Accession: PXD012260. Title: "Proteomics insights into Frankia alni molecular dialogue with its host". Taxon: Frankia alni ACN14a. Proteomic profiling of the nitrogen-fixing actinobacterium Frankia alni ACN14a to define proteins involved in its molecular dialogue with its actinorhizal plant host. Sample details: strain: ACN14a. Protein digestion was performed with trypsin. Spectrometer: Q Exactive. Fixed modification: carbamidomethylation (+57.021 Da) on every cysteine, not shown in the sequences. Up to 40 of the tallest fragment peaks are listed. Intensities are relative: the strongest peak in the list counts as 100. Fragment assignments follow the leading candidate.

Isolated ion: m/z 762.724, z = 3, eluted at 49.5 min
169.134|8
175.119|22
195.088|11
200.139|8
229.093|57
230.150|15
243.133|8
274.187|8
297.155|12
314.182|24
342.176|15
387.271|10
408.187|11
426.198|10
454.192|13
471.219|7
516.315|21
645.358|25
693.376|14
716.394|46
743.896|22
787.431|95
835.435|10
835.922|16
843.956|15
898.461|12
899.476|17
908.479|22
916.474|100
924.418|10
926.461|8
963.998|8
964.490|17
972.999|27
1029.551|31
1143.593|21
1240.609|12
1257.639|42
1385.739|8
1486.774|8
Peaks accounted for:
- y1, 175.119
- b3, 229.093
- TK internal, 230.150
- LE internal, 243.133
- y2, 274.187
- a4, 314.182
- b4, 342.176
- y3, 387.271
- b5-NH3, 454.192
- b5, 471.219
- y4, 516.315
- y5, 645.358
- y12++, 693.376
- y6, 716.394
- y13++, 743.896
- y7, 787.431
- y15-NH3++, 835.435
- y15++, 843.956
- y8-H2O, 898.461
- y16-H2O++, 899.476
- y16++, 908.479
- y8, 916.474
- y17-H2O++, 963.998
- y17-NH3++, 964.490
- y17++, 972.999
- y9, 1029.551
- y10, 1143.593
- y11-NH3, 1240.609
- y11, 1257.639
- y12, 1385.739
- y13, 1486.774
Suggested sequence: GGNLEETVTKNNLEAAEEIVR (confidence 0.99)
Molecular formula: C95H160N28O37
Share of listed intensity explained: 89%
Cleavages seen: 17 of 20
From protein: Ribonuclease E (FRAAL1923, Q0RPG0)
Order not fixed by the main ion series: G1-N3, T7-V8